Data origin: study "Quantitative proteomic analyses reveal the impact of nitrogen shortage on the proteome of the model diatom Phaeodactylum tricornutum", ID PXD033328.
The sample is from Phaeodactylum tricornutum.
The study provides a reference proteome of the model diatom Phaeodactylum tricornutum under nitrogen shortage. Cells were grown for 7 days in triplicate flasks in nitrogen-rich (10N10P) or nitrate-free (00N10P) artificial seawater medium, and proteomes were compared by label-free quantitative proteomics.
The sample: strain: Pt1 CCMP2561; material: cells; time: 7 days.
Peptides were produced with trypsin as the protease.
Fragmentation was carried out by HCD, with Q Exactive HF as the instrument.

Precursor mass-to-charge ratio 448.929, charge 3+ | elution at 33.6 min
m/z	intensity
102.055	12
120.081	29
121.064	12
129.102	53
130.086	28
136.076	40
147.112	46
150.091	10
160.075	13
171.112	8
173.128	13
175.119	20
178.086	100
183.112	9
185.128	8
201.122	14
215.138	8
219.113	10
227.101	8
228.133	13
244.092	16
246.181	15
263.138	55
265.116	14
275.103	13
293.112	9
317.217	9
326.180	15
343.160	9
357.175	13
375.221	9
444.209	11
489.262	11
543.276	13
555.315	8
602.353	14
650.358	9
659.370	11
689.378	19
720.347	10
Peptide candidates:
- KITETIVQDGLK [90%]
Formula: C59H105N15O20; Monoisotopic mass: 1343.7660 Da; Matched intensity: 26%; Bonds covered: 3 of 11; Observed mass: 1343.765 Da; Order taken from the database: K1-I6, V7-D9, G10-L11
Identified fragments:
102.055	12	imm E
120.081	29	?
121.064	12	?
129.102	53	y1-H2O
130.086	28	y1-NH3
136.076	40	?
147.112	46	y1
150.091	10	?
160.075	13	?
171.112	8	?
173.128	13	?
175.119	20	?
178.086	100	?
183.112	9	?
185.128	8	?
201.122	14	?
215.138	8	?
219.113	10	?
227.101	8	?
228.133	13	b4-NH3^2
244.092	16	?
246.181	15	?
263.138	55	?
265.116	14	?
275.103	13	?
293.112	9	?
317.217	9	y3
326.180	15	?
343.160	9	?
357.175	13	?
375.221	9	?
444.209	11	?
489.262	11	?
543.276	13	y5-NH3
555.315	8	b5-H2O
602.353	14	?
650.358	9	?
659.370	11	y6
689.378	19	?
720.347	10	?